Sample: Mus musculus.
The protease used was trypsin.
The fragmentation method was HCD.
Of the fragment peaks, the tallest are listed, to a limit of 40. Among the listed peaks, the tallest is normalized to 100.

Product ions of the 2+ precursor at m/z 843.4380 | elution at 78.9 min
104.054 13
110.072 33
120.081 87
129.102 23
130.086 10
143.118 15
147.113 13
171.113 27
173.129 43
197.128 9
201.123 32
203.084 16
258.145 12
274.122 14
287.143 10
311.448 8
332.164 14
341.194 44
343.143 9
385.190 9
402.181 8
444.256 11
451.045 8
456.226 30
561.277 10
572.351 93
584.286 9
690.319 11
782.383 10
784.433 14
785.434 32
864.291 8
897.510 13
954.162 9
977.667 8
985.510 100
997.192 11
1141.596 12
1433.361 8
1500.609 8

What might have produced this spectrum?
  SIMAAAGVPVVEGYHGK [0.99]

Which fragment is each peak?
147.11 [y1+]; 341.19 [y3+]; 561.28 [y5+]; 690.32 [y6+]; 985.51 [y9+]; 1141.60 [y11+]; 201.12 [b2+]; 332.16 [b3+]; 129.10 [y1-H2O+]; 130.09 [y1-NH3+]; 385.19 [b4-H2O+]; 456.23 [b5-H2O+]; 584.29 [b7-H2O+]; 173.13 [a2+]; 197.13 [int(VP)]; 203.08 [int(MA)]; 274.12 [int(MAA)]; 104.05 [immonium M]; 110.07 [immonium H]

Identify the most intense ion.
The ion y9+ accounts for m/z 985.510: the last 9 residues (PVVEGYHGK), charge 1+.